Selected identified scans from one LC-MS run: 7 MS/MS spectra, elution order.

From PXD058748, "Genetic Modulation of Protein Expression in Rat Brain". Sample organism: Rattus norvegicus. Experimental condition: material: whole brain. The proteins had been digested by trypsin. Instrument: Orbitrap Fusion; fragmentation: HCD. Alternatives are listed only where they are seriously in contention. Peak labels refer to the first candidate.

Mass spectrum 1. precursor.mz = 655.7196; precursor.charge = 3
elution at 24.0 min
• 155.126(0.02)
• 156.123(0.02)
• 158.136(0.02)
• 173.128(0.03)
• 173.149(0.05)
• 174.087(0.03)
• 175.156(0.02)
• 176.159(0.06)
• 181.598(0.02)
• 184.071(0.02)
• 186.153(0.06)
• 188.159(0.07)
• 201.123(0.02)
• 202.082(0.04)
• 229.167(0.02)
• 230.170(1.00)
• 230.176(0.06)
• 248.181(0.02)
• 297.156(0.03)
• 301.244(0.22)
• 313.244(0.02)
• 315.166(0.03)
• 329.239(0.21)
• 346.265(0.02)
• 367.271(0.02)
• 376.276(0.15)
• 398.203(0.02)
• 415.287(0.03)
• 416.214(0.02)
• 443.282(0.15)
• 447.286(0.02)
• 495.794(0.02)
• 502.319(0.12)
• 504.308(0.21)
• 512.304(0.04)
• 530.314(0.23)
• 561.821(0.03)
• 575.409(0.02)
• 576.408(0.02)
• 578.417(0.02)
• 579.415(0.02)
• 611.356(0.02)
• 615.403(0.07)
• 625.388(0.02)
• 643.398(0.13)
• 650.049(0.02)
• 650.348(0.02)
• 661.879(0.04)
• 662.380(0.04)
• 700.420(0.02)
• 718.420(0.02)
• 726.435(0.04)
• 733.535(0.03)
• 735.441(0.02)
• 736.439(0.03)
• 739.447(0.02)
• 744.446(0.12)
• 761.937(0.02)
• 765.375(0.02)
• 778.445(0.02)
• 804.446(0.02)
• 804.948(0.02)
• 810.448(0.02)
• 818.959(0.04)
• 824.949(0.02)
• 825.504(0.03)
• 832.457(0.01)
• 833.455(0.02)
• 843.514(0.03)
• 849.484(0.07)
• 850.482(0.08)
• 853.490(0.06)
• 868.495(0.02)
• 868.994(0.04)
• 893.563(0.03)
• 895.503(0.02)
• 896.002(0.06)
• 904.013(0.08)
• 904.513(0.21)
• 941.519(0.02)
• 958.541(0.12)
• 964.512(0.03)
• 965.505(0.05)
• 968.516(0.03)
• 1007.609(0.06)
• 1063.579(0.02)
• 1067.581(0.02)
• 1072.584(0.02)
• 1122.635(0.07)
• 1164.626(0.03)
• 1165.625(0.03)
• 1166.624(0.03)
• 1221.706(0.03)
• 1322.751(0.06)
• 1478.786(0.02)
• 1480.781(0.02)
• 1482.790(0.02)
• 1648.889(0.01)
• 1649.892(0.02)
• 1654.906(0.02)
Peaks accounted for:
whole tag 230.170
b3 530.314
a1 301.244
b1 329.239
y4^2+ 504.308
y1 376.276
b2 443.282
b4 643.398
b7 958.541
b5 744.446
a3 502.319
a4 615.403
y5 1122.635
y7 1322.751
y4 1007.609
y10^2+ 818.959
y7^2+ isotope 662.380
internal NS 202.082
b3-18 512.304
b5-18 726.435
y7^2+ 661.879
y6 1221.706
b6 843.514
a2 415.287
internal NSI 315.166
internal SI-28 173.128
y2 733.535
y5^2+ 561.821
b6-18 825.504
y3 893.563
internal NSI-18 297.156
internal NS-28 174.087
b8 1072.584
precursor-17^3+ 650.049
y8^2+ 718.420
y3^2+ 447.286
y9^2+ 761.937
b4-18 625.388
y10-17^2+ 810.448
internal NS-18 184.071
internal NSIT 416.214
b7-17 941.519
y2^2+ 367.271
y6^2+ 611.356
internal SI 201.123
y4-17^2+ 495.794
Best match: [TMT6plex]-VNSITVDNC[Carbamidomethyl]K[TMT6plex]K[TMT6plex] - near certain, 99%
Error: +1.8 ppm
Measured neutral mass: 1964.137 Da
Order not shown by the fragments: none

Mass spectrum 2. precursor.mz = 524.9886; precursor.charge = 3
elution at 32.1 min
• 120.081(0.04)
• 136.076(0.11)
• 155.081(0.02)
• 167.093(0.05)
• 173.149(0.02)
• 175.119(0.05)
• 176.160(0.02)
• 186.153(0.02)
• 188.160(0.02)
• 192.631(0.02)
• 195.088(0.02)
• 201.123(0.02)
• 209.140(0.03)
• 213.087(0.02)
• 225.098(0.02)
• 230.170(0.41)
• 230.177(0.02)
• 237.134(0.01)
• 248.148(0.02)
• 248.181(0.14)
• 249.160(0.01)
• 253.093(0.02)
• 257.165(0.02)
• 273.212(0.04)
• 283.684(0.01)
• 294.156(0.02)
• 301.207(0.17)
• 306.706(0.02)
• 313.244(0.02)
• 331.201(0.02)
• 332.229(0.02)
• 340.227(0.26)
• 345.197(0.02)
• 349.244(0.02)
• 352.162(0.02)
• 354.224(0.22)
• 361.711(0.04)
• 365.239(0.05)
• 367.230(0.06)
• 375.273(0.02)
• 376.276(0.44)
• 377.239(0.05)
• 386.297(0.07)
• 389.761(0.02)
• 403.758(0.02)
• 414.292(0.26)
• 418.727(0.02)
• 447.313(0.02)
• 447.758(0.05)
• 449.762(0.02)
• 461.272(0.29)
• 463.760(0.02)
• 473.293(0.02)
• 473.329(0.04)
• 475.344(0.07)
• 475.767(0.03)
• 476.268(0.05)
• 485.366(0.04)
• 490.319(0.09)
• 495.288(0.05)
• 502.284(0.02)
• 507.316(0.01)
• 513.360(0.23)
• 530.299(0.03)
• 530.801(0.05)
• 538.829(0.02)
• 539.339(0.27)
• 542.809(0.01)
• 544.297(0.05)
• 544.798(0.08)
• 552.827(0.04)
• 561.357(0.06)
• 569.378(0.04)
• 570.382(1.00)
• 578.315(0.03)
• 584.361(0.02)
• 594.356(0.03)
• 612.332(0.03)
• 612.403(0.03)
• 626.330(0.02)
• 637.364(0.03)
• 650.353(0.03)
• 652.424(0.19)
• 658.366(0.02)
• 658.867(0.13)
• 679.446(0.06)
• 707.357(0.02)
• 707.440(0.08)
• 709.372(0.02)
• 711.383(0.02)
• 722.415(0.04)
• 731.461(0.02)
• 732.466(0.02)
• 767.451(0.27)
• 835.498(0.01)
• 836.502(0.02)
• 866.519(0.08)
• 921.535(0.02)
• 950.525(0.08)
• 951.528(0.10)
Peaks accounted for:
b4 570.382
y1 376.276
whole tag 230.170
b7^2+ 461.272
y2 539.339
y4 767.451
b2 414.292
b3 513.360
b5^2+ 354.224
y3 652.424
b1 301.207
imm. Y 136.076
b5 707.440
y5 866.519
a2 386.297
a5 679.446
internal GH-28 167.093
y7^2+ 530.801
a1 273.212
a3 485.366
internal HV-28 209.140
b6^2+ 403.758
internal GH 195.088
internal HVD 352.162
b7 921.535
internal VGH 294.156
internal HV 237.134
Best match: [TMT6plex]-AIVGHVDLYK[TMT6plex] - near certain, 99%
Error: -0.1 ppm
Measured neutral mass: 1571.944 Da
Order not shown by the fragments: none

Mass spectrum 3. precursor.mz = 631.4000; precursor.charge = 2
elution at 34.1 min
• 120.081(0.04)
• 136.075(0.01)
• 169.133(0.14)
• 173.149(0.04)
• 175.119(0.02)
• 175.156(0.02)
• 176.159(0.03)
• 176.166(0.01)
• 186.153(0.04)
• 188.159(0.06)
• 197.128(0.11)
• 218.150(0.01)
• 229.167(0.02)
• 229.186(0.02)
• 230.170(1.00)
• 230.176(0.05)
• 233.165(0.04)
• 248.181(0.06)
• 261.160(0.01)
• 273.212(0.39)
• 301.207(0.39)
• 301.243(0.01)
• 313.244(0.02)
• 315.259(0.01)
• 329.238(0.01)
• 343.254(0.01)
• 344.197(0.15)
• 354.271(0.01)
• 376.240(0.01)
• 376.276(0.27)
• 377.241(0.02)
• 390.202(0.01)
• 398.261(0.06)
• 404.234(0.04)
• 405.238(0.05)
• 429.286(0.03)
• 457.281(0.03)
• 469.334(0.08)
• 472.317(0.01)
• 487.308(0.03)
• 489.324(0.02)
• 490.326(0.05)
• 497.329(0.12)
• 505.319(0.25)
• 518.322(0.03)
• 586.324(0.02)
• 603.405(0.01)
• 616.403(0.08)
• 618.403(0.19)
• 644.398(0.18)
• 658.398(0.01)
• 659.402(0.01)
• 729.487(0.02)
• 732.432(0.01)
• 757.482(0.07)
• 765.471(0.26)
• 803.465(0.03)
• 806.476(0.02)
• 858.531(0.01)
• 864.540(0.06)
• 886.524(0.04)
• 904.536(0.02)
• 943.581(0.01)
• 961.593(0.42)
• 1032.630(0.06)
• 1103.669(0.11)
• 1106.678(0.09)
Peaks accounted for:
whole tag 230.170
y6 961.593
a1 273.212
b1 301.207
y1 376.276
y4 765.471
y2 505.319
y3 618.403
b4 644.398
internal PVF 344.197
internal PV-28 169.133
b3 497.329
internal PV 197.128
a4 616.403
a3 469.334
b5 757.482
b2 398.261
y5 864.540
b6 886.524
imm. F 120.081
internal FI-28 233.165
y2-18 487.308
internal PVFI 457.281
internal PVFIE 586.324
a5 729.487
internal FI 261.160
y6-18 943.581
a6 858.531
internal FIE 390.202
Best match: [TMT6plex]-APVFIEK[TMT6plex] - near certain, 99%
Error: +0.5 ppm
Measured neutral mass: 1260.785 Da
Order not shown by the fragments: none

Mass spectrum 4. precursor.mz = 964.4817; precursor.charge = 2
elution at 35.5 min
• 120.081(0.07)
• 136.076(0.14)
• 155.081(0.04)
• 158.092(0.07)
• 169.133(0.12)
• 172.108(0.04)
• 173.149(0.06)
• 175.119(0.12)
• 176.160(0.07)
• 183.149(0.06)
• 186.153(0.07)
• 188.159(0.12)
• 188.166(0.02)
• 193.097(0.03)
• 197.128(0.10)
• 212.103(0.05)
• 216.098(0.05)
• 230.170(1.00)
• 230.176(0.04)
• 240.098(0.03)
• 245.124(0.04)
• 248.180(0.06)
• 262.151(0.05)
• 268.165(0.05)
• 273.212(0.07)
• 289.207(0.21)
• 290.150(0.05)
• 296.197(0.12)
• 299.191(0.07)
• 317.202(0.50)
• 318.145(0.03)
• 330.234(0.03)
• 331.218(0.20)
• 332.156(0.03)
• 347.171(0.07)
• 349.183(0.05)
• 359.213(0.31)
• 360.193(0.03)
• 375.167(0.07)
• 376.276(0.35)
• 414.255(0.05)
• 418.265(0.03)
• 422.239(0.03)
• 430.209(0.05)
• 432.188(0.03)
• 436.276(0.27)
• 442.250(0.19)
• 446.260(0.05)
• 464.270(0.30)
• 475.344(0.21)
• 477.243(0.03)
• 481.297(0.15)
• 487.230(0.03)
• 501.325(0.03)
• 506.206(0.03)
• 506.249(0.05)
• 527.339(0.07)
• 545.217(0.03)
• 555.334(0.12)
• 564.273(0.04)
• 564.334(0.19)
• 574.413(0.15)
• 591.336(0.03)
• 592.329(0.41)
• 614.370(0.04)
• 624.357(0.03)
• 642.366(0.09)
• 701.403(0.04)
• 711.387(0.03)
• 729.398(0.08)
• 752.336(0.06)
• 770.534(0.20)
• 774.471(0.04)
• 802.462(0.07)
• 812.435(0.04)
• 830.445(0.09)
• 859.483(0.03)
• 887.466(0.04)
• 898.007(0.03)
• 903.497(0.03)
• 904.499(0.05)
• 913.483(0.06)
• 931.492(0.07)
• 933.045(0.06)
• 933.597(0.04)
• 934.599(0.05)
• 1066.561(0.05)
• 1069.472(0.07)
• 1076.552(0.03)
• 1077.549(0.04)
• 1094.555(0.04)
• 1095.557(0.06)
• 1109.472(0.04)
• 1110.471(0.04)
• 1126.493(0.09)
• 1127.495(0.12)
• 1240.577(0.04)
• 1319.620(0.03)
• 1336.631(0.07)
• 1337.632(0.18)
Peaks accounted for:
whole tag 230.170
b1 317.202
b3 592.329
b2 464.270
a2 436.276
a1 289.207
a3 564.334
imm. Y 136.076
y1 175.119
y11 isotope 1127.495
y11 1126.493
internal GPGY 375.167
y1-17 158.092
y10 1069.472
y13 1336.631
b5 802.462
imm. F 120.081
y7 752.336
internal GPG 212.103
b2-18 446.260
y2 262.151
y3 349.183
internal PLG 268.165
a5 774.471
y11-17 isotope 1110.471
y11-17 1109.472
y5 564.273
y2-17 245.124
internal PGY 318.145
b6 859.483
y3-17 332.156
internal PGYGM 506.206
y4 477.243
internal PLGPG 422.239
Best match: [TMT6plex]-SFQPLGPGYGMSQSSR - near certain, 99%
Error: +1.4 ppm
Measured neutral mass: 1926.949 Da
Order not shown by the fragments: P4-L5, P7-Y9, G10-M11

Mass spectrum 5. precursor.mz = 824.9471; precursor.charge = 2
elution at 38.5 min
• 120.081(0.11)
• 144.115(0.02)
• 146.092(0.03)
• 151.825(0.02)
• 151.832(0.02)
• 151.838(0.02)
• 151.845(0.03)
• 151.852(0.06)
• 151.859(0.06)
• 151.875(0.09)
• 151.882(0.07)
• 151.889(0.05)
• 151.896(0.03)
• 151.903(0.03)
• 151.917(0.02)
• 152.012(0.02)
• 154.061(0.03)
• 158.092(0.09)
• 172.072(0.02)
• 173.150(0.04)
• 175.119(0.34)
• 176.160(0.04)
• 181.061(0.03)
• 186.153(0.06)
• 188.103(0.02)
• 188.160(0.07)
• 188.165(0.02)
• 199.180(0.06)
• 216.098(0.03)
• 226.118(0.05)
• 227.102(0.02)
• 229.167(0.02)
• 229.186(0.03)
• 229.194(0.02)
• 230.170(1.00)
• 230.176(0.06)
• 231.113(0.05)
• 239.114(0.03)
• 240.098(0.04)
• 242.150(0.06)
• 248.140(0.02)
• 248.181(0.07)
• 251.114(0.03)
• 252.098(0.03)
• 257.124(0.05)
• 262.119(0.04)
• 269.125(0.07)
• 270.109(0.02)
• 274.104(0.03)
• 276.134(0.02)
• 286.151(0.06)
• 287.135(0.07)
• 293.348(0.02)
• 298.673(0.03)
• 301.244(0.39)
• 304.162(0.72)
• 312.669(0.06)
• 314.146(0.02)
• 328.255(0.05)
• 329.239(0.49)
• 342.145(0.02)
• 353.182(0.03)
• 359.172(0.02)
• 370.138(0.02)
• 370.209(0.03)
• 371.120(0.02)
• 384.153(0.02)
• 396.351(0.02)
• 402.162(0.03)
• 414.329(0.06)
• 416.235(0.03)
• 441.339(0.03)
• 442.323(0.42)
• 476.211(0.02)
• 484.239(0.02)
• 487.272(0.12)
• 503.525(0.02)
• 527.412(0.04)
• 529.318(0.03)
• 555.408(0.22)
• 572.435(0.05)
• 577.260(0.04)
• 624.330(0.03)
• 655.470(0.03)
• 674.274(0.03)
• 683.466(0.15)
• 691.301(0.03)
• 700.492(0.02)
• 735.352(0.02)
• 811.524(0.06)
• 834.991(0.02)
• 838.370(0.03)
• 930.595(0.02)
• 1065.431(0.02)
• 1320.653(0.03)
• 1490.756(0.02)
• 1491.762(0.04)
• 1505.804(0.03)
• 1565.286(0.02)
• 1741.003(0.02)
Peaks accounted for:
whole tag 230.170
y2 304.162
b1 329.239
b2 442.323
a1 301.244
y1 175.119
b3 555.408
b4 683.466
imm. F 120.081
y1-17 158.092
y2-17 287.135
b5 811.524
y2-18 286.151
a2 414.329
internal LQ 242.150
internal QQ 257.124
a3 527.412
internal FN 262.119
y5 577.260
y6-17 674.274
internal LQQ 370.209
internal NT 216.098
internal TGD 274.104
y6 691.301
y7 838.370
y11 1320.653
a4 655.470
y3-17 402.162
internal NT-28 188.103
internal QF 276.134
internal QF-28 248.140
y4 476.211
Best match: [TMT6plex]-VLLQQFNTGDER - near certain, 99%
Error: +0.8 ppm
Measured neutral mass: 1647.880 Da
Order not shown by the fragments: G9-D10

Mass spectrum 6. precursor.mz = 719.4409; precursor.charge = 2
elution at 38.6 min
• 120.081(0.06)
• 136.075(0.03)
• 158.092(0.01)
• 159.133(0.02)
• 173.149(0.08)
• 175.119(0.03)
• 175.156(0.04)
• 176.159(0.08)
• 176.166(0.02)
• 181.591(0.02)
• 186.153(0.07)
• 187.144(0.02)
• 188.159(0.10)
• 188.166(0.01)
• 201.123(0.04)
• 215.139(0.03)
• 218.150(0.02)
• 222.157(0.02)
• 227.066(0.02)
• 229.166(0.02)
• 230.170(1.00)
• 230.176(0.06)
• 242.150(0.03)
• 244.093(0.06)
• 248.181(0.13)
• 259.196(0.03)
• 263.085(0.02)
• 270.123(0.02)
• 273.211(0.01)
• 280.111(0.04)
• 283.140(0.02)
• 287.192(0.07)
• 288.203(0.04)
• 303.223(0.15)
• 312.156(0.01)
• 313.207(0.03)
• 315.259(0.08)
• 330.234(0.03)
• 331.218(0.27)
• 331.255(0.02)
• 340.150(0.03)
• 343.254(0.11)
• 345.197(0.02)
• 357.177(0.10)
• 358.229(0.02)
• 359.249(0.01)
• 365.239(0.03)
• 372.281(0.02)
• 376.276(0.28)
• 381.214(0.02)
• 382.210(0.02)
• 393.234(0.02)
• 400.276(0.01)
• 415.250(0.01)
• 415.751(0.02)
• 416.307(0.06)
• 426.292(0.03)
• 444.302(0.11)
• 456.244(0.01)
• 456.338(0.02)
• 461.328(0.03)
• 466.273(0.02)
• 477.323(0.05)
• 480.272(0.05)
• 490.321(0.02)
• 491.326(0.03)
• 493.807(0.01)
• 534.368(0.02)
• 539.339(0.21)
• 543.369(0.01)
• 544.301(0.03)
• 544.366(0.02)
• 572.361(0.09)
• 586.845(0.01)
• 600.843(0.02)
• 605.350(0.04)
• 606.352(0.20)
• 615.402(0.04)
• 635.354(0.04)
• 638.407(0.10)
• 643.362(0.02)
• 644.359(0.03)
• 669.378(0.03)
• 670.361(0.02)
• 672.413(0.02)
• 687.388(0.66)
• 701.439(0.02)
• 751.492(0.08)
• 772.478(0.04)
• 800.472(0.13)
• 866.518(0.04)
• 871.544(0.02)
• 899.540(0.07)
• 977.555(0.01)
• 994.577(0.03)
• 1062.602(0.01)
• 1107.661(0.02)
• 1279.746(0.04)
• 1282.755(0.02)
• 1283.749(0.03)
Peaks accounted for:
whole tag 230.170
b4 687.388
y1 376.276
b1 331.218
y2 539.339
a1 303.223
b5 800.472
b2 444.302
y3 638.407
internal LQD 357.177
b3 572.361
y4 751.492
b6 899.540
a2 416.307
a5 772.478
y5 866.518
imm. Y 136.075
b2-18 426.292
b4-18 669.378
y6 994.577
a3 544.366
b4-17 670.361
a6 871.544
y7 1107.661
y6-17 977.555
y1-17 359.249
b7 1062.602
internal QDIV 456.244
Best match: [TMT6plex]-TLQDIVYK[TMT6plex] - near certain, 99%
Error: +1.9 ppm
Measured neutral mass: 1436.867 Da
Order not shown by the fragments: none

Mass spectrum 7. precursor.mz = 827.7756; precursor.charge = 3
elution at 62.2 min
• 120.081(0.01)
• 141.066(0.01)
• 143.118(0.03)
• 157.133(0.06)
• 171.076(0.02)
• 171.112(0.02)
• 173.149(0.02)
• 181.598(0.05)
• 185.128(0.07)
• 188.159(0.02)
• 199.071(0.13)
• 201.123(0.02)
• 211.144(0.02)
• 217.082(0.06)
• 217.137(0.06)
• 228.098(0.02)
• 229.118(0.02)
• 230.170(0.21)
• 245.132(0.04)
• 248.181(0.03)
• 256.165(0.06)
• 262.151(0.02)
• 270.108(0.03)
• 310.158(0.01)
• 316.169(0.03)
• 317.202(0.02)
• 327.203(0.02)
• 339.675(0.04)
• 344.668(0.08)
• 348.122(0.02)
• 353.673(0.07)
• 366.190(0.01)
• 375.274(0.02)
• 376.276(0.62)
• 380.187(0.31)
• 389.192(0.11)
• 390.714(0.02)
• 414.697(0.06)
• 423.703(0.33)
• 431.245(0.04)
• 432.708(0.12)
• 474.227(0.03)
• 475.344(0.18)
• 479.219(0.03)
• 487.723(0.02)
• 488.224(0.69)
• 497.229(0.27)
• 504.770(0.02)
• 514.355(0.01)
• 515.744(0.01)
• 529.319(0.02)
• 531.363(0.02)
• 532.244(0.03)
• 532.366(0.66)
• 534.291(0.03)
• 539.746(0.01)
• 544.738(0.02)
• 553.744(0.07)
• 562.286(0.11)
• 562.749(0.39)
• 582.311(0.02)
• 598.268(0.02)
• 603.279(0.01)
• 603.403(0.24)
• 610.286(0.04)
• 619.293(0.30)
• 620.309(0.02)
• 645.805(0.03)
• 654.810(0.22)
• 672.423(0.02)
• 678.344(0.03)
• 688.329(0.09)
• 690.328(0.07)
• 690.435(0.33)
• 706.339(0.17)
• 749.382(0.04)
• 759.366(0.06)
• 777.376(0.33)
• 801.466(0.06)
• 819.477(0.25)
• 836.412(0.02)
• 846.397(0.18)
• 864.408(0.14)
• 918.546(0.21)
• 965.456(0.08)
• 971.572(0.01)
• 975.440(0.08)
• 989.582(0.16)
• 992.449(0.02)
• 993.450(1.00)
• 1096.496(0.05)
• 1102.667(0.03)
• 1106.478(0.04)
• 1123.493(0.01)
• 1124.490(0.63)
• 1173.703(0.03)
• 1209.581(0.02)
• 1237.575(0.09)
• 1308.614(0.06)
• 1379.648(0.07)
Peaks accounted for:
b9 993.450
y3 532.366
b10 1124.490
y1 376.276
y5 690.435
b7 777.376
y6 819.477
y4 603.403
whole tag 230.170
y7 918.546
y2 475.344
b8-18 846.397
b6 706.339
y8 989.582
b8 864.408
internal SE-18 199.071
b4 562.286
b6-18 688.329
b11 1237.575
b9-18 975.440
a9 965.456
internal LA 185.128
b13 1379.648
b12 1308.614
internal LA-28 157.133
internal SE 217.082
internal LAA 256.165
y6-18 801.466
internal ML-28 217.137
b7-18 759.366
a10 1096.496
b3 431.245
a7 749.382
b10-18 1106.478
internal ML 245.132
y9 1102.667
internal MLA 316.169
a6 678.344
a4 534.291
y10 1173.703
internal AV-28 143.118
internal SEM 348.122
b1 317.202
internal VE 229.118
internal AALA 327.203
internal VE-28 201.123
a11 1209.581
internal AV 171.112
y5-18 672.423
a8 836.412
y8-18 971.572
y3-18 514.355
Best match: [TMT6plex]-SGGMGSASEMLAALAVESAGVK[TMT6plex] - near certain, 99%
Error: +1.2 ppm
Measured neutral mass: 2480.305 Da
Order not shown by the fragments: G5-S6